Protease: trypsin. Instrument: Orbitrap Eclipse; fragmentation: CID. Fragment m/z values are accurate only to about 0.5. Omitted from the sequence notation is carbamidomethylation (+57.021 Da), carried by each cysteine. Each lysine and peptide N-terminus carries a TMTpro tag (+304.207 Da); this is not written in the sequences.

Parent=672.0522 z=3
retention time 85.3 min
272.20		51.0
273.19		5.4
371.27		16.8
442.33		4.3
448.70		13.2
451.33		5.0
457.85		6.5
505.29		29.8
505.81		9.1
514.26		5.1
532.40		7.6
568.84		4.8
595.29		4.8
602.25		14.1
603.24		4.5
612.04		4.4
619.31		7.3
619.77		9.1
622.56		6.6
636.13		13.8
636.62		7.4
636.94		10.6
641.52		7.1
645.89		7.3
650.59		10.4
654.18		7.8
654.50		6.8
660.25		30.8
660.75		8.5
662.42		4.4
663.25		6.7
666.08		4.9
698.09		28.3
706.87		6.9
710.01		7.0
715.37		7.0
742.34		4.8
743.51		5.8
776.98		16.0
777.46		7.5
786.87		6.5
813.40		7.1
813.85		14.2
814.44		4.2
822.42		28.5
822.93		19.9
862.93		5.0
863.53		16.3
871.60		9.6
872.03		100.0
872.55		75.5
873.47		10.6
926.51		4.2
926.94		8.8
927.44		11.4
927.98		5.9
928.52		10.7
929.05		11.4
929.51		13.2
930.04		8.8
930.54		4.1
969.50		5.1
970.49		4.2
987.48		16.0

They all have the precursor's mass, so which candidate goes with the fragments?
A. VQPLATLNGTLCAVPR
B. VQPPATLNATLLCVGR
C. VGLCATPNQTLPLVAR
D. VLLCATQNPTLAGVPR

Option: A; peptide: VQPLATLNGTLCAVPR. Totals of matched b and y ions: 11 for A, 2 for B, 3 for C and 3 for D.

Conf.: almost certain
Fragment ions:
y2 272.20
y3 371.27
y4 442.33
b2 532.40
y5 602.25
y5 iso1 603.24
b10^2 650.59
b11-H2O^2 698.09
y6 715.37
b13^2 822.42
b14^2 872.03
y9-H2O 969.50
y9 987.48